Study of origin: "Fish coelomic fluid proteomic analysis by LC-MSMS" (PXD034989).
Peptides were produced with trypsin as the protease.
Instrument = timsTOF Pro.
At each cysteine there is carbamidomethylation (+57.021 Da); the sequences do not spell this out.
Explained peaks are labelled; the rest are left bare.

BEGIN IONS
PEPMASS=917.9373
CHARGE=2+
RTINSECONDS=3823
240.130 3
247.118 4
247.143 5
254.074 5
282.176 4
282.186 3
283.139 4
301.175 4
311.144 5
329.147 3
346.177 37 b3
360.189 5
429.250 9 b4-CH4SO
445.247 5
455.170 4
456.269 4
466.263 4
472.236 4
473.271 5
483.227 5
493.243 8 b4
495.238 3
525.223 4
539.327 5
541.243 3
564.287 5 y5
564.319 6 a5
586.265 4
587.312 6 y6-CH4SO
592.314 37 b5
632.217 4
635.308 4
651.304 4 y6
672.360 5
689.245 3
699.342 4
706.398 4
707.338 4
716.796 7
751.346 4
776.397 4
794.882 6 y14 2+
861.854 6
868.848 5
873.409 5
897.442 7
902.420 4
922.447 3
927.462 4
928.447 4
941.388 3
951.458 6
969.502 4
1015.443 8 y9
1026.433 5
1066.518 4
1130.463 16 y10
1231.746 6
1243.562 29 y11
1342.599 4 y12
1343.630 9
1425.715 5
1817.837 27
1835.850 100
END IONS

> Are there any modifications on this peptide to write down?
Modified: yes (oxidation on M1 and oxidation on M12).

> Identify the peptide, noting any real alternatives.
M[Oxidation]VVFVIDNSYSM[Oxidation]VGNK (confidence 99%)

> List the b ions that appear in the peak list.
b3, b4 and b5.